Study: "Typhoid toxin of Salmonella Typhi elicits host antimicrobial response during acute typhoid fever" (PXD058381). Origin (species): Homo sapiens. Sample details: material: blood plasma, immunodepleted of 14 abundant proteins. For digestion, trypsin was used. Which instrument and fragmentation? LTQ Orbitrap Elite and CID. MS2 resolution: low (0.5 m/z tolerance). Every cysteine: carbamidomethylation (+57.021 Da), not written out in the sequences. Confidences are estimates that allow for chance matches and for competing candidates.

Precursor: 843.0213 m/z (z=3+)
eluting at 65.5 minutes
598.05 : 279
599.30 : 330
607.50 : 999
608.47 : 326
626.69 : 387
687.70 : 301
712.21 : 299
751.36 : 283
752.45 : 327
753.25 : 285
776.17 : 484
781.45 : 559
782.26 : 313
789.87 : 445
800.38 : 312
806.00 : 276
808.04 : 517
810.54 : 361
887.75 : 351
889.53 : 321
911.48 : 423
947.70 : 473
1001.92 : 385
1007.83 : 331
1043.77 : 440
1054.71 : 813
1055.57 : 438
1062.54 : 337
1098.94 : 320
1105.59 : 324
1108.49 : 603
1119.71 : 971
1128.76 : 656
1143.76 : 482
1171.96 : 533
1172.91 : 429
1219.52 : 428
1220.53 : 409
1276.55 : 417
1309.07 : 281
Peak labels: 751.36 -> y_6, 911.48 -> y_7, 598.05 -> y_9++, 626.69 -> y_10++, 1219.52 -> b_10, 1276.55 -> b_11, 1128.76 -> b_19++, 1220.53 -> b_10 isotope
Candidate peptides:
- (+27.99)-NYCRNPDGDVGGPWCYTTNPR (prob. 0.35)
- none of these (prob. 0.65)